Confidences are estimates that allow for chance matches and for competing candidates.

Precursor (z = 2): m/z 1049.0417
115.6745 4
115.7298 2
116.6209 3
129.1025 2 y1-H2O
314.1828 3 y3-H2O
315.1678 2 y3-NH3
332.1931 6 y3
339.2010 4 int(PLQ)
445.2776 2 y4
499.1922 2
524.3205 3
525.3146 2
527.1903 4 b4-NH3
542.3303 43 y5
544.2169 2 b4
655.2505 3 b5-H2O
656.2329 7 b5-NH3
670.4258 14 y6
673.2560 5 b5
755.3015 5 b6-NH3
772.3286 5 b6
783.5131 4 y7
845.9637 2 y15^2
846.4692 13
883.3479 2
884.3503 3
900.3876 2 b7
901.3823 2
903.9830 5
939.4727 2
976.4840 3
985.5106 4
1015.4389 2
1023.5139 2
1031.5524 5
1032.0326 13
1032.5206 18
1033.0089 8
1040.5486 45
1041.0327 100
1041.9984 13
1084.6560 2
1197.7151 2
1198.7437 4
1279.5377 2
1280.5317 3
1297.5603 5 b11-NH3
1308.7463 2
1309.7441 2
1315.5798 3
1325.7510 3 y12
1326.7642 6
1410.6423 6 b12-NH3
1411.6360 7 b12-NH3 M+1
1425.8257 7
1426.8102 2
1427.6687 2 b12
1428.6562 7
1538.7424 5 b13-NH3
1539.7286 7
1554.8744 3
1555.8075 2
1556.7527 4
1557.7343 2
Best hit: QYDHEVQNNSVIKPLQGK (confidence 99%)
Mods: none
Precursor error: +1.8 ppm
Bonds covered: 10 of 17
Organism: Methanococcus maripaludis
Precursor neutral mass: 2096.069 Da

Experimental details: Species in the dataset: Nitratidesulfovibrio vulgaris str. Hildenborough and Methanococcus maripaludis S2. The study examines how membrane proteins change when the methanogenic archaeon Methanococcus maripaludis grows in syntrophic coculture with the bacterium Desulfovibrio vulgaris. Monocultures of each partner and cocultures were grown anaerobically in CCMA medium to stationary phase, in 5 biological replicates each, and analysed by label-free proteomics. Recorded for this sample: treatment: monoculture; material: whole cells; medium: CCMA medium, anaerobic, 37 °C; time: stationary phase. Digestion enzyme: trypsin. Instrument: Orbitrap Exploris 480 (fragmentation by HCD).